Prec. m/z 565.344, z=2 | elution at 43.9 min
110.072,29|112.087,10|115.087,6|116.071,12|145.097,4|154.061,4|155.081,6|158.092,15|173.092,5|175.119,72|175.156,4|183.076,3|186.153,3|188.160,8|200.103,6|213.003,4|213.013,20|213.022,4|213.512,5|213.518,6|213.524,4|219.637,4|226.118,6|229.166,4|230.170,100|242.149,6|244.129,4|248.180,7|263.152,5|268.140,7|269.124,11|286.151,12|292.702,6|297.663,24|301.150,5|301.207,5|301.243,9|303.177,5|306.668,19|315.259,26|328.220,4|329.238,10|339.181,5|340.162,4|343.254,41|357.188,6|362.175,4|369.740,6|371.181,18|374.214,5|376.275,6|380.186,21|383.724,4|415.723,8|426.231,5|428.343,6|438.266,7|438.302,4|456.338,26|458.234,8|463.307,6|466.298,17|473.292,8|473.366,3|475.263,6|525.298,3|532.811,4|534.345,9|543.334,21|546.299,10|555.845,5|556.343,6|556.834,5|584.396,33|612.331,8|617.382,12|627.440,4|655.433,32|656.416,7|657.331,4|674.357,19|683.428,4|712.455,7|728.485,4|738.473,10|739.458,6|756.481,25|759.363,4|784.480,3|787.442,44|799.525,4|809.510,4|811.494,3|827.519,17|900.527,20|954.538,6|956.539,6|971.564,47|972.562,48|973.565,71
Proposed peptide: [TMT6plex]-LLQATAQR, 99%
Molecular formula: C46[13C]4H89N14[15N]O14
Calculated monoisotopic mass: 1128.6818 Da
Matched intensity: 46%
Cleavages seen: 7 of 7
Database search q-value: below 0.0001
Protein: Spectrin alpha, erythrocytic 1 (SPTA1, F6ZK25)
Protein positions: 663-670
Measured neutral mass: 1128.673 Da
Order not shown by the fragments: none
Peaks accounted for: y1 at 175.119, y2 at 303.177, y3 at 374.214, y4 at 475.263, y5 at 546.299, y6 at 674.357, y7 at 787.442, b1 at 343.254, b2 at 456.338, b3 at 584.396, b4 at 655.433, b5 at 756.481, b6 at 827.519, y1-NH3 at 158.092, y2-NH3 at 286.151, y3-NH3 at 357.188, y4-NH3 at 458.234, y6-NH3 at 657.331, b5-H2O at 738.473, b5-NH3 at 739.458, b6-H2O at 809.510, a1 at 315.259, a2 at 428.343, a4 at 627.440, a5 at 728.485, a6 at 799.525, prec-H2O(2+) at 556.343, prec-NH3(2+) at 556.834, int ATA-H2O at 226.118, int ATA at 244.129, int QAT at 301.150, imm R-NH3 at 112.087, cleaved tag at 230.170

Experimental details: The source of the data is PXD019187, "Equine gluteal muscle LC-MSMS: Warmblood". The sample analysed here came from Equus caballus. Snap-frozen gluteal muscle in RIPA buffer; FASP trypsin digest; C18 desalting; TMT10 labelling, pooled; OFFGEL fractionation into 12 fractions; EASY-nLC 1200 C18 nano-LC; Q Exactive HF-X, top 20 HCD. Experimental condition: strain: Warmblood; material: gluteus medius muscle; mixed groups: myofibrillar myopathy and control horses in one TMT10 set; extract: RIPA buffer protein extract, tryptic peptides. Proteins were subjected to digestion with trypsin.